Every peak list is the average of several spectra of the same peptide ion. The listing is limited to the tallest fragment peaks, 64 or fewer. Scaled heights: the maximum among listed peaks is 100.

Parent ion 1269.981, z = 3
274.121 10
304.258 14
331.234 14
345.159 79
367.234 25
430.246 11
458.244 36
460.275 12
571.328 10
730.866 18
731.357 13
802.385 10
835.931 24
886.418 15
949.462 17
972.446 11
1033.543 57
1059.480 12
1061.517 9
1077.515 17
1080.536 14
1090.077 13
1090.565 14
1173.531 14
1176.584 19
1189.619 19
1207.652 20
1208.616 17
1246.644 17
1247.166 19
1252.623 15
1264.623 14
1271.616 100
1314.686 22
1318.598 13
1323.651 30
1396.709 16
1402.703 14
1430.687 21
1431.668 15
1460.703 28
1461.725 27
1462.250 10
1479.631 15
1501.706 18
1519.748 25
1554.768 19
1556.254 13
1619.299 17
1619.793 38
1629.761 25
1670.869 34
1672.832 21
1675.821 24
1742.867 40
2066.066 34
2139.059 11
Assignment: IAC[Carbamidomethyl]IIEADMYHLAQIPLGQPIHFVQC[Carbamidomethyl]SLEEALK (99%)
Molecular formula: C171H271N43O49S3
Calculated monoisotopic mass: 3806.9198 Da
Intensity explained: 67%
Stretches of unproven order: I1-A2, A7-D8, M9-Y10, H11-L12, P16-Q19, P20-I21, C26-E29, A31-K33
Interpreted peaks: internal C[Carbamidomethyl]I (274.121), y3 (331.234), b3 (345.159), a4 (430.246), b4 (458.244), y4 (460.275), b5 (571.328), y12^2 (730.866), y12^2 iso1 (731.357), y14^2 (835.931), b8 (886.418), y8 (949.462), y18^2 (1033.543), y9-H2O (1059.480), y9 (1077.515), y19^2 (1090.077), y19^2 iso1 (1090.565), y10 (1176.584), y21^2 (1189.619), y31^3 (1208.616), y23^2 (1314.686), y11 (1323.651), b12 (1430.687), b12 iso1 (1431.668), y12 (1460.703), y25^2 (1461.725), y25^2 iso1 (1462.250), b13 (1501.706), y27^2 (1554.768), y28^2 (1619.299), y28^2 iso1 (1619.793), b14 (1629.761), y14 (1670.869), y29^2 (1675.821), b15 (1742.867), y18 (2066.066)

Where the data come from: The sample was prepared from Escherichia coli. The fragmentation method was HCD.